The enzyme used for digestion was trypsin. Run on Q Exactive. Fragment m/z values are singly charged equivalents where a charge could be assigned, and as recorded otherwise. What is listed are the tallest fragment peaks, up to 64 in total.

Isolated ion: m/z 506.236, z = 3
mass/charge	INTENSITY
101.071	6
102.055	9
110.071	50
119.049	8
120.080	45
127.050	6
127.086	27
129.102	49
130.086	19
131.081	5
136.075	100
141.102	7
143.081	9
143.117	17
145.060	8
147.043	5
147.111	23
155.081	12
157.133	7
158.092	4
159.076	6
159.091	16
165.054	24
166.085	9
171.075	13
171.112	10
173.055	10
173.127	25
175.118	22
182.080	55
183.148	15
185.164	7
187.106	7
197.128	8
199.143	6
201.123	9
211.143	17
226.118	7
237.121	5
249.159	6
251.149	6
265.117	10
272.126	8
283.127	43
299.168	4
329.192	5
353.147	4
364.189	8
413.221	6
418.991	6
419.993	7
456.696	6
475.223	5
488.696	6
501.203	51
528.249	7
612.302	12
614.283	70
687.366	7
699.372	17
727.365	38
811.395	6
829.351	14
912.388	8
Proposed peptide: GDVVAVM[Oxidation]DWDTHR, probability 90%
Modifications: oxidation on M7
Elemental formula: C64H97N19O22S
Matched intensity: 23%
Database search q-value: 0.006
Measured neutral mass: 1515.686 Da
Order taken from the database: G1-D2, V4-V6, D8-W9, T11-H12
Matched peaks:
110.071  Imm-H
145.060  a2
158.092  y1-NH3
159.091  Imm-W
173.055  b2
175.118  y1
272.126  b3
413.221  y3
456.696  y7-CH4SO++
488.696  y7++
528.249  y4
614.283  y10-H2O++
829.351  y6
912.388  y7-CH4SO